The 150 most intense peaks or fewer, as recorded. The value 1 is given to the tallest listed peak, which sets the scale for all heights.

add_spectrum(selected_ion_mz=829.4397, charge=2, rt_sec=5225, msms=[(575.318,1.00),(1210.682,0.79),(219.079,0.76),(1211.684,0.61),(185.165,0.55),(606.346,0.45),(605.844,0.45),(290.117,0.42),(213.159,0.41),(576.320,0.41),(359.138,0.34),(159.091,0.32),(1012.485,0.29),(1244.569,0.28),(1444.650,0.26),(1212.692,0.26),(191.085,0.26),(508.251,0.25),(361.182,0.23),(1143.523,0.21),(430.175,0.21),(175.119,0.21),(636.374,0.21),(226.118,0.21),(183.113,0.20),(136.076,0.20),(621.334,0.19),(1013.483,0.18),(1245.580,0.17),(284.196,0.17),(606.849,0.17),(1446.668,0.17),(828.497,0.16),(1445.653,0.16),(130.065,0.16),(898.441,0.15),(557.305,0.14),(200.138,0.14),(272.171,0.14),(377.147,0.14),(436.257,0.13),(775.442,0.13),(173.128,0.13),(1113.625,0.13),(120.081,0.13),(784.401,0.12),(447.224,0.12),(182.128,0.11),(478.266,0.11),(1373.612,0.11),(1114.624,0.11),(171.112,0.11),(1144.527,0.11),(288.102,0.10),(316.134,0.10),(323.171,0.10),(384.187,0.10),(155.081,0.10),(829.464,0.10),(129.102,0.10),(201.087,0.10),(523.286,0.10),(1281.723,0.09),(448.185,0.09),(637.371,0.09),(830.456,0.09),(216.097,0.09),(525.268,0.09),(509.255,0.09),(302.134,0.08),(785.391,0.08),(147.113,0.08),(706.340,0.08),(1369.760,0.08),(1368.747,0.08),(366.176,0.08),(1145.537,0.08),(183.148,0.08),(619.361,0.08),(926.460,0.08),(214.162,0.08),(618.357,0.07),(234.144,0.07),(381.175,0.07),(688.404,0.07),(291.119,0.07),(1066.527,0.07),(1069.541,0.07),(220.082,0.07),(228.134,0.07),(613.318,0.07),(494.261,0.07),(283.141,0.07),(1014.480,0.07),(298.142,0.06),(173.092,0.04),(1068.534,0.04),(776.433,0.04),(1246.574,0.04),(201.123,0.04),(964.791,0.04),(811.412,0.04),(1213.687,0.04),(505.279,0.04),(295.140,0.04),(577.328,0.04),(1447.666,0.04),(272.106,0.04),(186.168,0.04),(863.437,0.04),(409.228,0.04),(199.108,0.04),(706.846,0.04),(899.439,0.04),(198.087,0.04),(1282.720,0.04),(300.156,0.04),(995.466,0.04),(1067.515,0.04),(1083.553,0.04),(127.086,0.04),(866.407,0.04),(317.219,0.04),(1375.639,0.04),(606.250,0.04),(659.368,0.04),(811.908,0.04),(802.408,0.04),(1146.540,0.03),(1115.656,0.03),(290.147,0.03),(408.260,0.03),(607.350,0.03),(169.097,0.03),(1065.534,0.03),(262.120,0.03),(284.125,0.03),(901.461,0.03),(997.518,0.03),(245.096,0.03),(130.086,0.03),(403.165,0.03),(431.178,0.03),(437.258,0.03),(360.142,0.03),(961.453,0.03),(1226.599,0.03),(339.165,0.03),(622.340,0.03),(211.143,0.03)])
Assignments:
147.113 y1 +K
234.144 y2 +S
478.266 y4 +PF
575.318 y5 +P
688.404 y6 +L
775.442 y7 +S
1113.625 y10 +PQI
1210.682 y11 +P
605.844 y11(2+)
1281.723 y12 +A
1368.747 y13 +S
219.079 b2 +M(+15.99)A
290.117 b3 +A
377.147 b4 +S
448.185 b5 +A
1083.553 b11
129.102 y1-H2O
130.086 y1-NH3
557.305 y5-H2O
155.081 b2-CH4SO
226.118 b3-CH4SO
272.106 b3-H2O
359.138 b4-H2O
384.187 b5-CH4SO
430.175 b5-H2O
866.407 b9-NH3
1065.534 b11-H2O
1066.527 b11-NH3
191.085 a2
262.120 a3
323.171 internal PPQ
436.257 internal PPQI
523.286 internal PPQIS
636.374 internal PPQISL
120.081 immonium F
220.082 b2 13C
291.119 b3 13C
360.142 b4-H2O 13C
431.178 b5-H2O 13C
437.258 internal PPQI 13C
576.320 y5 13C
577.328 y5 13C2
606.346 y11(2+) 13C
606.849 y11(2+) 13C2
607.350 y11(2+) 13C3
637.371 internal PPQISL 13C
1114.624 y10 13C
1211.684 y11 13C
1212.692 y11 13C2
1213.687 y11 13C3
1282.720 y12 13C
1369.760 y13 13C
Likeliest peptide: M(+15.99)AASAPPQISLPPFSK, probability 90%
Error: +6.2 ppm | Intensity explained: 49% | Backbone bonds with an ion: 11 of 15 | Protein: Ras-responsive element-binding protein 1 (RREB1, Q92766) | Protein positions: 476-491 | Species: Homo sapiens | Measured neutral mass: 1656.865 Da

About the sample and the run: Species: Homo sapiens. The sample: strain: SNU175. Digestion was done with trypsin. Fragmentation was done with HCD.